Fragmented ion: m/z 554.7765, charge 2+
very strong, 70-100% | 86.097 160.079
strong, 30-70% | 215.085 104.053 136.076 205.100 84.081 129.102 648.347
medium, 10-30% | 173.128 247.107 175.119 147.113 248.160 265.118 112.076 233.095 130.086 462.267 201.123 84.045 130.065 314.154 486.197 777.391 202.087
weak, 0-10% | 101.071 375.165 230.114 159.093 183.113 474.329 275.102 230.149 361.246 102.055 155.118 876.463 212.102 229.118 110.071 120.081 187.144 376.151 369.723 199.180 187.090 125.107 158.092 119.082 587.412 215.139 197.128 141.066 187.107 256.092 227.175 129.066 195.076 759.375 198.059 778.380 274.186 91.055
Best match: MTVEWTSVR
Certainty: confident
Mods: none | Chemical formula: C48H77N13O15S | Precursor mass error: +0.2 ppm | Matched intensity: 31% | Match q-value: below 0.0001 | Protein's organism: Priestia megaterium
Fragment ions: immonium E-18 84.05 | immonium E 102.06 | immonium M 104.05 | y1-17 158.09 | immonium W 159.09 | y1 175.12 | a2 205.10 | b2-18 215.09 | b2 233.10 | y2 274.19 | b3-18 314.15 | internal WTS 375.17 | y4 462.27 | y5 648.35 | y6-18 759.38 | y6 777.39 | y7 876.46

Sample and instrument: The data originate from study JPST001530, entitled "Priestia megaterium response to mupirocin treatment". The origin of the sample is Priestia megaterium NBRC 15308 = ATCC 14581. The study examines the expression of two isoleucyl-tRNA synthetase genes (ileS1, constitutive; ileS2, stress-induced and conferring mupirocin resistance) in Priestia megaterium. Cells were grown under control conditions and with mupirocin, and their proteomes were analysed. Sample details: strain: NBRC 15308 (ATCC 14581). Proteolytic enzyme: trypsin. Acquisition was done on Q Exactive.